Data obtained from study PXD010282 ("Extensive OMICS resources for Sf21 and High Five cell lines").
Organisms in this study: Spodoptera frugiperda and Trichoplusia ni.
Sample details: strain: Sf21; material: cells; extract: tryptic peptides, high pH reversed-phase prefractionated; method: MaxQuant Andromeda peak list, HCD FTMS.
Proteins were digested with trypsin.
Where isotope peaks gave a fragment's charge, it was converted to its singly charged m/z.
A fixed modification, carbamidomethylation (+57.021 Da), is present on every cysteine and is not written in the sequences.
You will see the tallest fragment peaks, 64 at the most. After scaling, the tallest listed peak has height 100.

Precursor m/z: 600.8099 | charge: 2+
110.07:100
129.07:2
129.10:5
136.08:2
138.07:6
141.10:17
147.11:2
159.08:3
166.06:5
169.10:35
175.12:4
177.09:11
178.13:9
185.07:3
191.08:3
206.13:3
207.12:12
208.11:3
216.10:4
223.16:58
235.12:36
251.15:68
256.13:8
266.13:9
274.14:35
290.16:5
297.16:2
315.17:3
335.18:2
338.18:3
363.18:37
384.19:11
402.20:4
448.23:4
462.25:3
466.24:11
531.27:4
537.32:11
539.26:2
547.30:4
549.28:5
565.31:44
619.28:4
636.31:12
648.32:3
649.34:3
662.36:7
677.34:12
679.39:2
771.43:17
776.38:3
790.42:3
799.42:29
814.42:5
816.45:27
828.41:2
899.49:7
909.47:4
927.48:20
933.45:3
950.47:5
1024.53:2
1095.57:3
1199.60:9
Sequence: HLSQVPHQPAS (confidence 99%)
Elemental formula: C52H81N17O16
Theoretical neutral mass: 1199.6047 Da
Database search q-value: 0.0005
Protein match: RWD domain-containing protein 4 (LOC118267143, A0A2H1VUK2)
Location: 177-187
Species: Spodoptera frugiperda
Order taken from the database: H1-L2
Fragment assignments: 110.07 is imm. H; 251.15 is b2; 223.16 is a2; 565.31 is b5; 363.18 is int(PHQ); 235.12 is int(PH); 169.10 is int(PA); 274.14 is y3; 799.42 is b7; 927.48 is b8; 141.10 is int(PA-CO); 771.43 is a7; 207.12 is int(PH-CO); 636.31 is y6; 384.19 is y4-H2O; 537.32 is a5; 177.09 is y2; 466.24 is b4; 266.13 is int(HQ); 256.13 is y3-H2O; 662.36 is b6; 899.49 is a8; 950.47 is y9; 909.47 is b8-H2O; 619.28 is y6-NH3; 402.20 is y4; 448.23 is b4-H2O; 216.10 is int(SQ); 531.27 is int(PHQPA); 547.30 is b5-H2O; 159.08 is y2-H2O; 1095.57 is b10; 315.17 is int(SQV); 338.18 is b3; 462.25 is int(QVPH); 933.45 is y9-NH3; 297.16 is int(QPA); 539.26 is y5; 1024.53 is b9